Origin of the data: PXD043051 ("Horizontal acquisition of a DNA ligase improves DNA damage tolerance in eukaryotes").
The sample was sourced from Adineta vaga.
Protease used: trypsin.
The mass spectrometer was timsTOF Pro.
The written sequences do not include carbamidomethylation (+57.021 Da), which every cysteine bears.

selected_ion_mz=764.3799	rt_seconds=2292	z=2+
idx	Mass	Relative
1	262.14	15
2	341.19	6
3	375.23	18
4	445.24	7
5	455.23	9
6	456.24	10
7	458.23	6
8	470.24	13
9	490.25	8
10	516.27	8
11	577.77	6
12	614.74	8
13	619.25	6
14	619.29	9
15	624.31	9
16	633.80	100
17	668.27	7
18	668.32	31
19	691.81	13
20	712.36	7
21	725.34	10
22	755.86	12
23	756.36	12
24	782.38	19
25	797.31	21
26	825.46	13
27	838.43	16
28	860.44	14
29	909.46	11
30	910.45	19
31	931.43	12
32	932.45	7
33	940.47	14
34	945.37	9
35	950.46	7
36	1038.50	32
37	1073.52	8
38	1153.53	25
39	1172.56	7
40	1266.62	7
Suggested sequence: ARPMPDGLAEDIDK 99%
PTMs: none
Molecular formula: C64H106N18O23S
Precursor mass error: +3.5 ppm
Intensity explained: 42%
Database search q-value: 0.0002
Order taken from the database: A1-M4, P5-D6, D13-K14
Annotation:
mz,ion
262.14,y2
375.23,y3
455.23,b9^2+
456.24,b4
490.25,y4
619.29,y5
668.32,b6
725.34,b7
755.86,precursor-NH3^2+
756.36,precursor-NH3^2+ 13C
838.43,b8
860.44,y8
909.46,b9
1038.50,b10
1153.53,b11
1266.62,b12
Likely co-fragmented peptide: LNETMDIEIEHGK (2+), giving y3 341.19, b4 458.23, y4 470.24, y6 712.36, y8 940.47, y10 1172.56